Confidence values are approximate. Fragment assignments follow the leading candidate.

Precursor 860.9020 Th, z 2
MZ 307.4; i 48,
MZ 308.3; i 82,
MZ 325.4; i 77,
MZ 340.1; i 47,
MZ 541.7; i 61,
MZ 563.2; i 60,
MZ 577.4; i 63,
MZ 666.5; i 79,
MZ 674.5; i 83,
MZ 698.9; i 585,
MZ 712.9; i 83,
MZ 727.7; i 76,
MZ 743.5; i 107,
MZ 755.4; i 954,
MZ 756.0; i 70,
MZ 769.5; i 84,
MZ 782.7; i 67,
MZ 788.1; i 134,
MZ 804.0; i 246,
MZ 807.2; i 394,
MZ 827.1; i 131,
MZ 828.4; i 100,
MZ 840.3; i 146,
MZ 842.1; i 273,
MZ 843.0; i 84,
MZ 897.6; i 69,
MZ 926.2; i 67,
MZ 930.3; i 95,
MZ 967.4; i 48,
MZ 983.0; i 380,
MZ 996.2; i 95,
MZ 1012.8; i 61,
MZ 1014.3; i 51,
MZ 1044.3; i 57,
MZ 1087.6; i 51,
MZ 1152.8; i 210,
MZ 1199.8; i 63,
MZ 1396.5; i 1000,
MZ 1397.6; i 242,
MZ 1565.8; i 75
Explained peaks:
| m/z | ion |
|---|---|
| 563.2 | y5 |
| 1152.8 | y10 |
| 1396.5 | y12 +PF |
| 698.9 | y12++ |
| 755.4 | y13++ +I |
| 804.0 | y14++ +P |
| 325.4 | b3 +NPI |
| 666.5 | b6 +PFP |
| 307.4 | b3-H2O |
| 308.3 | b3-NH3 |
| 541.7 | a5 |
| 1397.6 | y12 13C |
Peptide candidates:
1. NPIPFPETFDGDTDR, 99%
Modifications: none
Molecular formula: C76H109N19O27
Backbone bonds with an ion: 6 of 14
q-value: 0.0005

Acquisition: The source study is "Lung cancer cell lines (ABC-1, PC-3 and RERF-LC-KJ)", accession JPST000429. Organism of origin: Homo sapiens. Conditions of this sample: strain: ABC-1; material: cells; health: lung adenocarcinoma. Cleaved with trypsin. Peptides were fragmented with CID and the spectra were recorded on LTQ Orbitrap. Fragment masses are of low resolution, good to about 0.5 m/z.